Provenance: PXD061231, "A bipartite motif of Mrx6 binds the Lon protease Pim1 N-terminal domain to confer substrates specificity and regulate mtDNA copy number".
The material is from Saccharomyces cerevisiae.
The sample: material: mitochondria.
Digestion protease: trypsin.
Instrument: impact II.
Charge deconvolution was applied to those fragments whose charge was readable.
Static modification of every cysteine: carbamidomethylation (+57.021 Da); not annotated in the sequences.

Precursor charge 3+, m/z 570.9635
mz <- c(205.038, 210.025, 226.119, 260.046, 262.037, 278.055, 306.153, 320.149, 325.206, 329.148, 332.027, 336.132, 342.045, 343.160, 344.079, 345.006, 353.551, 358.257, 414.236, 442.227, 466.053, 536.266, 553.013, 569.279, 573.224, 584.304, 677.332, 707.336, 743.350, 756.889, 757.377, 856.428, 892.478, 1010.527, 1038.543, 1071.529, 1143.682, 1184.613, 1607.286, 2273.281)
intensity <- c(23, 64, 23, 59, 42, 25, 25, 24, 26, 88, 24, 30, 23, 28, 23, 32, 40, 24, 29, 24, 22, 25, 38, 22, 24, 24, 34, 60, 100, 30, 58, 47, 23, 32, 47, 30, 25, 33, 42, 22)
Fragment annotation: 743.350 = y8 | 856.428 = y9 +L | 1071.529 = y12 +GGT | 536.266 = y12++ | 1184.613 = y13 +L | 756.889 = y16++ +VND | 306.153 = y6-H2O++ | 329.148 = internal VND
Rank 1: VVVNDLGGTLGGSGHNSK (prob. 90%)
PTMs: none
Chemical formula: C71H119N23O26
Monoisotopic mass: 1709.8697 Da
Precursor mass error: -0.6 ppm
Matched intensity: 27%
Cleavages seen: 5 of 17
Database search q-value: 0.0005
From protein: Peroxisomal hydratase-dehydrogenase-epimerase (FOX2, Q02207)
Taxon: Saccharomyces cerevisiae
Neutral mass: 1709.869 Da
Residues whose order the peaks leave open: V3-D5, G7-T9, G11-K18